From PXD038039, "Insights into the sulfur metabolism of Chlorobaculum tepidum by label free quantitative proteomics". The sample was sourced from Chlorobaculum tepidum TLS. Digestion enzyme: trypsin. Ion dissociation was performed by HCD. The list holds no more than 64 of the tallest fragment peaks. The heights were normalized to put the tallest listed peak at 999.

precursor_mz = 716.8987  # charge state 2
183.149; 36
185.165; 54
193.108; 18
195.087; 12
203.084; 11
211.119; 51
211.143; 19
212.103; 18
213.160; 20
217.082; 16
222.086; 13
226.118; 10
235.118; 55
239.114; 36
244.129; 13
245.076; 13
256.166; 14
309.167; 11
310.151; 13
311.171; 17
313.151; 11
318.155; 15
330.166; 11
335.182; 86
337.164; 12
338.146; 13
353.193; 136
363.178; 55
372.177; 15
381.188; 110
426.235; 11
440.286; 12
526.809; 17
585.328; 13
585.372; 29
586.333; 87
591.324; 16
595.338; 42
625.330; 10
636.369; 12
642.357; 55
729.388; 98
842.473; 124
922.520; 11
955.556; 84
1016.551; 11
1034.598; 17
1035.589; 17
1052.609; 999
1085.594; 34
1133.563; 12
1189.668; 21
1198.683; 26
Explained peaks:
m/z 183.149: internal-PI-CO
m/z 211.119: internal-TH-CO
m/z 211.143: internal-PI
m/z 226.118: b3-H2O+
m/z 235.118: internal-HP
m/z 239.114: internal-TH
m/z 244.129: b3+
m/z 310.151: internal-ATH
m/z 313.151: internal-SGPA
m/z 353.193: a4+
m/z 363.178: b4-H2O+
m/z 381.188: b4+
m/z 526.809: y10++
m/z 586.333: y11-H2O++
m/z 591.324: b6+
m/z 595.338: y11++
m/z 625.330: y6-NH3+
m/z 642.357: y6+
m/z 729.388: y7+
m/z 842.473: y8+
m/z 955.556: y9+
m/z 1016.551: b11+
m/z 1034.598: y10-H2O+
m/z 1035.589: y10-NH3+
m/z 1052.609: y10+
m/z 1189.668: y11+
Assignment: AATHPILSGPAIER
Match confidence: very strong, 99%
Formula: C63H105N19O19; Theoretical neutral mass: 1431.7834 Da; Error: -0.4 ppm; Cleavages seen: 7 of 13; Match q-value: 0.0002; Observed mass: 1431.783 Da; Specificity: one end was not made by the enzyme; Residues the ladder does not order: A1-T3, G9-A11, I12-R14